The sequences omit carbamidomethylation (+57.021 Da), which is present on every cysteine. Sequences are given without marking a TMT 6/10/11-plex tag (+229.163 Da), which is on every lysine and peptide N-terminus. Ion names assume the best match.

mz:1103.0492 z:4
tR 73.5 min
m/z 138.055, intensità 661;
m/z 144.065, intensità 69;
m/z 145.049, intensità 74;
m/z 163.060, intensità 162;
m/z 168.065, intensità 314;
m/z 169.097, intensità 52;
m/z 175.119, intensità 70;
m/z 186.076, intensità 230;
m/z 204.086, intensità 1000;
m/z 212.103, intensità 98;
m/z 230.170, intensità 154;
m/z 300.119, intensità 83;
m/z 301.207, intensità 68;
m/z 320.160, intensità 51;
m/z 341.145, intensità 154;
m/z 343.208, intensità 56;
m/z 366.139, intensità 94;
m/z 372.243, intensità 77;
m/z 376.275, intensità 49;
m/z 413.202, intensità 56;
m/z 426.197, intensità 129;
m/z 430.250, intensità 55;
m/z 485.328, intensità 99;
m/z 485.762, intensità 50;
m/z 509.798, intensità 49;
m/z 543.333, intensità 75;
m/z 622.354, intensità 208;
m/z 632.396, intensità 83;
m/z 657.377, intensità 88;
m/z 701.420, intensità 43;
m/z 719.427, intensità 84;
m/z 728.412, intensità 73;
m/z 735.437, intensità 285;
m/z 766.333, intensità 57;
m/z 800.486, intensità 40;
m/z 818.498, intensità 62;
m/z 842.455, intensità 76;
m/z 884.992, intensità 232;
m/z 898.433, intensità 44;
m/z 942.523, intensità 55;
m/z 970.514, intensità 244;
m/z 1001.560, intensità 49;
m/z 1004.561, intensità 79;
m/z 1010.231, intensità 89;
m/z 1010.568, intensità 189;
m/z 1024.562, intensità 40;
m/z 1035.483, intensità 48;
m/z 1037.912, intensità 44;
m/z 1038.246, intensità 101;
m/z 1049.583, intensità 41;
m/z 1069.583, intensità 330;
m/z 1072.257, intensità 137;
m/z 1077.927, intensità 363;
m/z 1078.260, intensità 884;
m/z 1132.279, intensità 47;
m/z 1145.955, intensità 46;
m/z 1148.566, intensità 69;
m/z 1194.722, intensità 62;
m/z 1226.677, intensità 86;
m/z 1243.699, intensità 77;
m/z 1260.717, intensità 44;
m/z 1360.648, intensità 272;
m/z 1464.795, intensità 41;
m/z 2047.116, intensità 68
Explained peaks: 175.119 y1 +R; 343.208 y3 +PA; 509.798 y9(2+); 1243.699 y11 +PQ; 622.354 y11(2+); 735.437 y13(2+) +LL; 884.992 y16(2+) +PSD; 301.207 b1 +A; 372.243 b2 +A; 485.328 b3 +L; 632.396 b4 +F; 719.427 b5 +S; 818.498 b6 +V; 1260.717 b11; 1001.560 y9-NH3; 1226.677 y11-NH3; 701.420 b5-H2O; 800.486 b6-H2O; 138.055 HexNAc fragment; 144.065 HexNAc fragment; 168.065 HexNAc-2H2O; 186.076 HexNAc-H2O; 204.086 HexNAc; 366.139 HexHexNAc; 1010.231 Y0(3+); 1077.927 Y1(3+); 169.097 internal PA; 300.119 internal PSD; 413.202 internal LPSD; 230.170 tag ion; 1010.568 Y0(3+) M+1; 1078.260 Y1(3+) M+1
Sequence: AALFSVN(+1378.48)GSALPSDLLPQPTIAHRPAR selected as M+2 (confidence 0.90)
Modifications: an N-glycan of composition HexNAc2Hex6 on N7 | Chemical formula: C185[13C]4H309N40[15N]O78 | Matched intensity: 67% | Bond coverage: 12 of 26 | From protein: Hemocyanin type 2 (A0A7R6MNQ8) | Protein positions: 360-386 | Neutral mass: 4408.168 Da (M+2 peak) | Order taken from the database: N7-L11, P12-D14, P17-Q18, P19-R24, P25-A26

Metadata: organism=Haliotis discus hannai. The study asks why abalone movement behaviour differs between day and night. Cerebral ganglia of Haliotis discus hannai were collected at midnight (group D) and noon (group L) and compared by TMT quantitative proteomics; the labelled peptide mix was fractionated into 10 fractions, each run once. Recorded for this sample: run type: fraction series; material: cerebral ganglion; time of day: 00:00 (group D) and 12:00 (group L) mixed in TMT set. Proteins were proteolysed with trypsin. Fragmentation: HCD; instrument: LTQ FT.